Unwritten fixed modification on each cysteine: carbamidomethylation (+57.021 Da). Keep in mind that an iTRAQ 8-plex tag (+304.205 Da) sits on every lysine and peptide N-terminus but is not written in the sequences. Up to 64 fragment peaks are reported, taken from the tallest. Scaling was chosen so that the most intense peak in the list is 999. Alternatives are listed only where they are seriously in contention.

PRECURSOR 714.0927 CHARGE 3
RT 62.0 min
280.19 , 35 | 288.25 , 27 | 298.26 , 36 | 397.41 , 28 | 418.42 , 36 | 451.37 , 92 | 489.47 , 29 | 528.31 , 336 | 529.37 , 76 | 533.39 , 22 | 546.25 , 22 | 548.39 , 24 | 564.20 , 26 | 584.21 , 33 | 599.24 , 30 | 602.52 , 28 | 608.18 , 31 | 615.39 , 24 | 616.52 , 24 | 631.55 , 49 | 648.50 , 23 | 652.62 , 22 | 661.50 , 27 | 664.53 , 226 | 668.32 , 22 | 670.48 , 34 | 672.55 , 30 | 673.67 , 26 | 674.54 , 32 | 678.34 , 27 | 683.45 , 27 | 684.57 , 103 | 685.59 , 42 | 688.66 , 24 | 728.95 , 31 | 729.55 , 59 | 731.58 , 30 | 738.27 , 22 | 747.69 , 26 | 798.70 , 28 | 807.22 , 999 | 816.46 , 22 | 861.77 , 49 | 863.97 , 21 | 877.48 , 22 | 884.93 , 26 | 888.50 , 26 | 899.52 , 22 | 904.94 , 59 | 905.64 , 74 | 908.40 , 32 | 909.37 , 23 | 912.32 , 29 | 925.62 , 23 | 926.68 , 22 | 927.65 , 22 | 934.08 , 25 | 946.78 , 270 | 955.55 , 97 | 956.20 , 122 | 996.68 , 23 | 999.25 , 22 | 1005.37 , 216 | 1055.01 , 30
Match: IALENQLEQLRPVTVL [almost certain]
PTMs: only the fixed ones
Elemental formula: C89[13C]7H166N25[15N]O28
Theoretical neutral mass: 2139.2570 Da
Mass error: -0.3 ppm
Share of listed intensity explained: 56%
Cleavages seen: 9 of 15
Observed mass: 2139.256 Da
Annotated peaks: y5+ 528.31, y6+ 684.57, y8+ 925.62, y11++ 648.50, b1+ 418.42, b2+ 489.47, b3+ 602.52, b4+ 731.58, b11++ 807.22, b15++ 1005.37, b14-H2O++ 946.78, b6-H2O+ or b14++ 955.55, y5+ iso1 529.37, y6+ iso1 685.59

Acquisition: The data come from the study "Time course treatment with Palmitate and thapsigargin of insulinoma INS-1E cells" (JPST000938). The sample was obtained from Rattus rattus. Experimental condition: material: INS-1E insulinoma cells; strain: INS-1E. Peptides were produced with trypsin as the protease. Fragmentation was carried out by CID, with LTQ Orbitrap Velos as the instrument. Expect fragment mass errors of up to 0.5 m/z.